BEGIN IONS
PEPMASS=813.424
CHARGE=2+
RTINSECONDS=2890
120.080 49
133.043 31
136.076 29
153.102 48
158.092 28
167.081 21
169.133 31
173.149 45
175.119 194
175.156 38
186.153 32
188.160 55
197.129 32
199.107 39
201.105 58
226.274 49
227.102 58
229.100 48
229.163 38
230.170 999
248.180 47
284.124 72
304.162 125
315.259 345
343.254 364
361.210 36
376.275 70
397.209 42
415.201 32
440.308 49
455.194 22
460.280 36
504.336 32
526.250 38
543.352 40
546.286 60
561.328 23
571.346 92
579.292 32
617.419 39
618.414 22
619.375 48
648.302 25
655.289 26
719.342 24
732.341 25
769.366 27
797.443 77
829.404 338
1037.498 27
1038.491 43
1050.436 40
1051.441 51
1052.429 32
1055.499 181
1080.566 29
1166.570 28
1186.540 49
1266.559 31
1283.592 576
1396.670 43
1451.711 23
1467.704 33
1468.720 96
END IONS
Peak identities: 175.119 (y1+) | 304.162 (y2+) | 546.286 (y4+) | 829.404 (y7+) | 1055.499 (y9+) | 1186.540 (y10+) | 1283.592 (y11+) | 343.254 (b1+) | 440.308 (b2+) | 571.346 (b3+) | 797.443 (b5+) | 1080.566 (b8+) | 158.092 (y1-NH3+) | 1037.498 (y9-H2O+) | 1266.559 (y11-NH3+) | 315.259 (a1+) | 543.352 (a3+) | 199.107 (internal PE-CO) | 201.105 (internal PM-CO) | 227.102 (internal PE) | 229.100 (internal PM) | 284.124 (internal EPG) | 397.209 (internal PGEL) | 455.194 (internal PMPE) | 526.250 (internal PGELE) | 655.289 (internal PGELEE) | 230.170 (cleaved tag)
Leading candidate: (tmt)-LPMPEPGELEER - 99%
Mods: a TMT 6/10/11-plex tag on the N-terminus; Formula: C68[13C]4H117N16[15N]O23S; Share of listed intensity explained: 74%; Bond coverage: 7 of 11; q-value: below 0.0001; Species: Homo sapiens

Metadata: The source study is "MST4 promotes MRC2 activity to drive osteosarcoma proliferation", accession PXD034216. This sample is of Homo sapiens origin. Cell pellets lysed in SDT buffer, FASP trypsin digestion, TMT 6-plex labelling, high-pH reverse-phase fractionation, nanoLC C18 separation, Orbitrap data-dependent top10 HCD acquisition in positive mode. Sample conditions: strain: SaOS-2; material: osteosarcoma cells; tmt mix: MST4 overexpression and empty vector control, three replicates each. Digest: trypsin. For these measurements the instrument was Orbitrap Fusion and fragmentation was done by HCD.